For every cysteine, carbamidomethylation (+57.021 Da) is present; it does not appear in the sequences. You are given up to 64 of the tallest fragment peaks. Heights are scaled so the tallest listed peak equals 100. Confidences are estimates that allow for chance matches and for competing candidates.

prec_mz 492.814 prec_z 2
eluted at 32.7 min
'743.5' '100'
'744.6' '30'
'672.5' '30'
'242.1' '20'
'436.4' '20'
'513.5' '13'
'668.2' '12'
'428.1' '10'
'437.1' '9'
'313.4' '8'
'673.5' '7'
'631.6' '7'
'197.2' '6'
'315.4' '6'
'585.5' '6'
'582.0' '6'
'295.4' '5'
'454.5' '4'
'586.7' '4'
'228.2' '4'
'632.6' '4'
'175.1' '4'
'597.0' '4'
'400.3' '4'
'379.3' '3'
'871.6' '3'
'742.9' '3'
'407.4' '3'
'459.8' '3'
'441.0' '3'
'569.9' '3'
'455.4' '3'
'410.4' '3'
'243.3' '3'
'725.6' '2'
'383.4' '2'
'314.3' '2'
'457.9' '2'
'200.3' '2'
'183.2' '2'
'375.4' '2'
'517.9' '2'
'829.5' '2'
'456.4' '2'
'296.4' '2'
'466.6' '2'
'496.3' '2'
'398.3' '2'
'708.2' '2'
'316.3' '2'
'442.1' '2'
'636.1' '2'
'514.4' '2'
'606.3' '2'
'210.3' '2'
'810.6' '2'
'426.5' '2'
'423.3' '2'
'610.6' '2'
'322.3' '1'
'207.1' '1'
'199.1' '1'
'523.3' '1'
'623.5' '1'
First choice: IKASLPSIR
Match confidence: 0.99
Alternatives: none close
Modified residues: none
Elemental formula: C44H81N13O12
Monoisotopic mass: 983.6128 Da
Share of listed intensity explained: 64%
Protein: Phosphoglycerate kinase 2 (PGK2, Q6RI85)
Fragment matches:
y1: 175.1
b2: 242.1
b3-H2O: 295.4
b3: 313.4
y3: 375.4
b4-NH3: 383.4
b4: 400.3
y8^2: 436.4
b5: 513.5
b5 M+1: 514.4
y5: 585.5
y6: 672.5
y6 M+1: 673.5
y7-H2O: 725.6
y7: 743.5
y7 M+1: 744.6
y8: 871.6

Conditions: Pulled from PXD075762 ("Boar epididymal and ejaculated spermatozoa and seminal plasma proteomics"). Derived from Sus scrofa domesticus. Enzyme: trypsin. Fragmentation was carried out by CID, with LTQ Orbitrap Velos as the instrument. Low-resolution MS/MS; allow 0.5 m/z on fragment masses.